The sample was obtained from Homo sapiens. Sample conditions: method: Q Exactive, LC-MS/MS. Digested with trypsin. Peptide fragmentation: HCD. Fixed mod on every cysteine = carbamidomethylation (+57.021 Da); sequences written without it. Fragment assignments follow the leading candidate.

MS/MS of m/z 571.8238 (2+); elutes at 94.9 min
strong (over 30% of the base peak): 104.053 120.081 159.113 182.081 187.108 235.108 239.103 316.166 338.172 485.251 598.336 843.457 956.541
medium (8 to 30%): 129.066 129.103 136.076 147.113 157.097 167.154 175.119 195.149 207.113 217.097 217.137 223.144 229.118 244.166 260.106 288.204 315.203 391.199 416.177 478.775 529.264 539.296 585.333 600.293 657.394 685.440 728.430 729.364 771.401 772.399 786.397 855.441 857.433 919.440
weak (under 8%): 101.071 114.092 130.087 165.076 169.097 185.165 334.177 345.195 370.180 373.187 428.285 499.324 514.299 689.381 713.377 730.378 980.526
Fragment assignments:
m/z 129.103: y1-H2O
m/z 130.087: y1-NH3
m/z 147.113: y1
m/z 159.113: a2
m/z 169.097: b2-H2O
m/z 187.108: b2
m/z 244.166: y2
m/z 315.203: y3
m/z 428.285: y4
m/z 478.775: y10^2+
m/z 499.324: y5
m/z 657.394: y7
m/z 728.430: y8
m/z 843.457: y9
m/z 956.541: y10
Candidate: SVIN(+0.98)ASAAIAPK
Confidence: 0.99
Alternative assignments: none found
PTMs: deamidation on N4
Formula: C50H87N13O17
Theoretical neutral mass: 1141.6343 Da
Precursor error: -1.1 ppm
Explained intensity: 34%
Bond coverage: 9 of 11
Source protein: Cytochrome P450 4F2 (CYP4F2, P78329)
Protein's organism: Homo sapiens
Stretches of unproven order: S1-V2, S6-A7